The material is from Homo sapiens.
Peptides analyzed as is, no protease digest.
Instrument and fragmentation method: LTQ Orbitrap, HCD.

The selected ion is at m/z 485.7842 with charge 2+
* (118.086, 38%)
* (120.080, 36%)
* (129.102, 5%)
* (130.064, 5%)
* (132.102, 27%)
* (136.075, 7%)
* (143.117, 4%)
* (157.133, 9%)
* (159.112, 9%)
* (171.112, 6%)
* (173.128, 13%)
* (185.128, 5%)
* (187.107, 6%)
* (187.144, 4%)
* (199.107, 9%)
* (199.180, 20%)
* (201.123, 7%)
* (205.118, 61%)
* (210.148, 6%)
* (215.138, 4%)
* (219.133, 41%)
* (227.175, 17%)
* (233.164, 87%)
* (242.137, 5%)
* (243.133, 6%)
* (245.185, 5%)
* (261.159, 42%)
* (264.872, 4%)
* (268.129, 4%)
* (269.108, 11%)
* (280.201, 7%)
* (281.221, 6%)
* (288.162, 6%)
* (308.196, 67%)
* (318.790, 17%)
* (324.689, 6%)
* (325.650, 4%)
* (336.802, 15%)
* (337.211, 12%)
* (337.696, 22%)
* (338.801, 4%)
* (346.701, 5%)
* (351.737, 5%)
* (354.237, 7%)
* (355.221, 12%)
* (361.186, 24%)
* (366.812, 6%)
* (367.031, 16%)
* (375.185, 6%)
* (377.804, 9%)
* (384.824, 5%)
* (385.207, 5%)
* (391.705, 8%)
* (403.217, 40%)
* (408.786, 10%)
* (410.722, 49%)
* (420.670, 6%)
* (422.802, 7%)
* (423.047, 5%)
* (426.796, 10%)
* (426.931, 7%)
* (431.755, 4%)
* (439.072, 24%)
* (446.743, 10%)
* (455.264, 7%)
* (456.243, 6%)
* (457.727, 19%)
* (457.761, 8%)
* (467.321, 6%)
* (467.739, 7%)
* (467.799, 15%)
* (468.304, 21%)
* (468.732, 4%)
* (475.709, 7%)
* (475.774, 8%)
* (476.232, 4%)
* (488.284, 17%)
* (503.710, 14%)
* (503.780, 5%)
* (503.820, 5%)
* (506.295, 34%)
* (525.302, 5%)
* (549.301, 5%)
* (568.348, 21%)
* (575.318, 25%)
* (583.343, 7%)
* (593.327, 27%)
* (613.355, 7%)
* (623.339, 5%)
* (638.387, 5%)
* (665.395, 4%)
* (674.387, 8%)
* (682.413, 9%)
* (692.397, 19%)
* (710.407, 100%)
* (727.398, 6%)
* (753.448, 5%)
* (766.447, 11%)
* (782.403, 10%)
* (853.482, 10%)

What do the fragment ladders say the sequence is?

Precursor at m/z 485.7842 and 2+, hence neutral mass 969.554 Da.

y ladder, read from the C-terminal end, beginning with water plus a proton (19.018):
y1 118.086: +99.068 = V
y2 205.118: +87.032 = S
y4 403.217: +198.099 = a gap (could be P + T, in either order)
y6 613.355: +210.138 = a gap (could be L/I + P, in either order)
y7 710.407: +97.052 = P
What remains between the final y ion and the whole peptide (MH+)? 260.15 = a gap (could be F + L/I, in either order)

We read the b series from the N-terminus, starting from a proton (1.007):
b2 261.159: +260.152 = a gap (could be F + L/I, in either order)
b4 455.264: +194.105 = tentatively P + P
b5 568.348: +113.084 = L/I
b6 665.395: +97.047 = P
b7 766.447: +101.052 = T
b8 853.482: +87.035 = S
Going from the last b ion to the whole peptide (MH+ minus water): 99.07 = V

The complement of y 613.355 lies 97.05 from b 455.264: P

Combined: (260.152 Da)PPLPTSV. These steps give only the mass of each gap. Leu and Ile weigh the same, so both are written L.

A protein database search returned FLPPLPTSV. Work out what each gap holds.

260.152 = FL (calculated 260.152)
Its calculated mass is 969.554 Da, and the precursor gives 969.554.

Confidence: 0.99
What each peak is:
m/z 118.086: y1
m/z 120.080: F immonium
m/z 187.107: y2-18
m/z 205.118: y2
m/z 233.164: a2
m/z 261.159: b2
m/z 308.196: LPP internal
m/z 385.207: y4-18
m/z 403.217: y4
m/z 455.264: b4
m/z 506.295: PPLPT internal
m/z 568.348: b5
m/z 593.327: PPLPTS internal
m/z 613.355: y6
m/z 665.395: b6
m/z 692.397: y7-18
m/z 710.407: y7
m/z 766.447: b7
m/z 853.482: b8